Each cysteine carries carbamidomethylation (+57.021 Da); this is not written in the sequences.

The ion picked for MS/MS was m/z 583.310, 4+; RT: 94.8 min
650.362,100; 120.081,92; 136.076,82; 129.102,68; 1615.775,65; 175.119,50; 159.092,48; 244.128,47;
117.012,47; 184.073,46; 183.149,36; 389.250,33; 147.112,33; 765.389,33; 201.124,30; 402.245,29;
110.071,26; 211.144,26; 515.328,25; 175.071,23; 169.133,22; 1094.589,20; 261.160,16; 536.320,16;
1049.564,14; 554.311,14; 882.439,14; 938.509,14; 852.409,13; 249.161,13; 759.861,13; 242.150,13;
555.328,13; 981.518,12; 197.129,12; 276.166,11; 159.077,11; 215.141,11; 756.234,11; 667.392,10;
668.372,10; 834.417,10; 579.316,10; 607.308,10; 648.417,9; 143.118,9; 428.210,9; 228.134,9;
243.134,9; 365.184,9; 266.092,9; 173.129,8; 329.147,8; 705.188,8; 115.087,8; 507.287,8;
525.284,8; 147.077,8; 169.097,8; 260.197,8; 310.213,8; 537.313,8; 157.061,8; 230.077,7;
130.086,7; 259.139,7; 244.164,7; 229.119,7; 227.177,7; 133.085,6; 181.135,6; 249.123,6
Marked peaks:
y1 +R 175.119
y2 +T 276.166
y3 +L 389.250
y4 +F 536.320
y6 +GG 650.362
y7 +D 765.389
y8 +S 852.409
b3 +VDN 329.147
b4 +V 428.210
b8 882.439
b9 +V 981.518
b10 +L 1094.589
y2-NH3 259.139
y8-H2O 834.417
y20-H2O²⁺ 1049.564
internal-DGG 230.077
internal-VLP 310.213
H immonium 110.071
F immonium 120.081
Call: VDNVIFGHVLPISSSDGGFLTR (confident)
Explained intensity: 33% | Cleavages seen: 12 of 21 | From protein: 3-ketoacyl-CoA thiolase, mitochondrial (408291, A0A7M7R2I6) | Location: 52-73

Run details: Sample source (organism): Apis mellifera. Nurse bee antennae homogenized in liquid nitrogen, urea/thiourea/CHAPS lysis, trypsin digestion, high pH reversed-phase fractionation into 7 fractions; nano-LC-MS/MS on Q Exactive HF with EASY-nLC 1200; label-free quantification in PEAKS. Peptides were generated by digestion with trypsin.